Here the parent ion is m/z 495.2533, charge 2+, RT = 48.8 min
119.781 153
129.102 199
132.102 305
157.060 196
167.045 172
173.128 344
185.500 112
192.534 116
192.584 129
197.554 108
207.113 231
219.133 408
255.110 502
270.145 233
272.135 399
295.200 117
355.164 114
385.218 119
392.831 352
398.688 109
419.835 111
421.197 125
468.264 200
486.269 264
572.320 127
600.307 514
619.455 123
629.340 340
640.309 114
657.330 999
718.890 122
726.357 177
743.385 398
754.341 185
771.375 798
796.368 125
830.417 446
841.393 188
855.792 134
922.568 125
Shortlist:
#1 DRLTNGNSL, 99%
Matched intensity: 47% | Observed mass: 988.492 Da | Order taken from the database: D1-R2
Fragment matches: {"y1": 132.102, "y2": 219.133, "b2-NH3": 255.110, "b2": 272.135, "b3": 385.218, "b8-NH3++": 421.197, "b4": 486.269, "b5": 600.307, "b6-NH3": 640.309, "b6": 657.330, "b7-NH3": 754.341, "b7": 771.375}

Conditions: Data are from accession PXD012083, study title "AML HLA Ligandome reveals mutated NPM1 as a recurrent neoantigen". Organism(s): Homo sapiens. Recorded for this sample: material: peripheral blood mononuclear cells; clinical group: acute myeloid leukemia; extract: HLA-bound peptides (immunoprecipitation). These are peptides measured without any protease digest. How were the ions fragmented? By HCD.